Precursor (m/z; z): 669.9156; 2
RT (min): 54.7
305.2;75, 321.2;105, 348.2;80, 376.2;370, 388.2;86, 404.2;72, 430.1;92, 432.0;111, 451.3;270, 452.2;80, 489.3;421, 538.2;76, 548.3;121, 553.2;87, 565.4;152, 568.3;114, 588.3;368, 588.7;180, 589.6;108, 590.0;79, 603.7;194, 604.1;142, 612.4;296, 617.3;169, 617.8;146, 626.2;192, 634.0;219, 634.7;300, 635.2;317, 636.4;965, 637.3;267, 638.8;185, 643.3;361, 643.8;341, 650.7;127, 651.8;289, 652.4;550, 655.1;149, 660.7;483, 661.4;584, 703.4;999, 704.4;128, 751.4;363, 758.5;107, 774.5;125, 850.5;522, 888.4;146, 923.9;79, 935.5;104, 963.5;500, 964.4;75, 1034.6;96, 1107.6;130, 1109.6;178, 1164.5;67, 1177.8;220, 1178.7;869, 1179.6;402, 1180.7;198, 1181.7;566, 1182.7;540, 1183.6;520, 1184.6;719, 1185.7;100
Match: [TMTpro]-AIVDANK[TMTpro] (99%)
Chemical formula: C47[13C]14H105N11[15N]4O17
Monoisotopic mass: 1337.8164 Da
Precursor error: +0.2 ppm
Explained intensity: 38%
Bond coverage: 6 of 6
Protein: Sugar ABC transporter, sugar-binding protein (KY5_1999c, A0A291Q6B2)
Residues: 285-291
Species: Streptomyces formicae
Measured neutral mass: 1337.817 Da
Order taken from the database: none
Interpreted peaks: {"a1": 348.2, "b1": 376.2, "y1": 451.3, "y1 isotope": 452.2, "b2": 489.3, "y2-NH3": 548.3, "y2": 565.4, "b3": 588.3, "y3": 636.4, "y3 isotope": 637.3, "parent-H2O++": 660.7, "b4": 703.4, "b4 isotope": 704.4, "y4": 751.4, "b5": 774.5, "y5": 850.5, "b6": 888.4, "y6": 963.5, "y6 isotope": 964.4}

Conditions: The origin of the sample is Streptomyces formicae. Sample details: material: whole-cell biomass; medium: SFM agar; time: 5 days growth. For digestion, trypsin was used. Tandem mass spectra were obtained on Orbitrap Eclipse by means of CID fragmentation. MS2 resolution: low (0.5 m/z tolerance).